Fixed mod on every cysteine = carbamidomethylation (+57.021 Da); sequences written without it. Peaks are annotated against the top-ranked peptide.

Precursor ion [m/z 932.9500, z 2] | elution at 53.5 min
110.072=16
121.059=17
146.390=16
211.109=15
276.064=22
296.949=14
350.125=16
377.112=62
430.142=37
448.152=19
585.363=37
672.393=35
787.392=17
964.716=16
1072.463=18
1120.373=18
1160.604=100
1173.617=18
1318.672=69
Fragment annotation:
y5 585.363
y6 +S 672.393
y10 1160.604
y12 +GT 1318.672
b2 +CD 276.064
b3 +T 377.112
b4 +A 448.152
b4-H2O 430.142
Ranked matches: {"CDTAVGTPDYISPEVLK": "very likely"}
Mods: only the fixed ones
Chemical formula: C81H129N19O29S
Explained intensity: 68%
Bonds covered: 7 of 16
Residues whose order the peaks leave open: C1-D2, G6-T7, P8-I11, P13-K17

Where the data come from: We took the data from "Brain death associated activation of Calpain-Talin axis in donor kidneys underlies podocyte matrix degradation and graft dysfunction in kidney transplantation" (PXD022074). The sample was prepared from Homo sapiens. Sample conditions: run type: fraction series; material: kidney cortex biopsy, pooled; fraction: gel slice 06. The digest was prepared with trypsin. Acquisition was done on Q Exactive HF.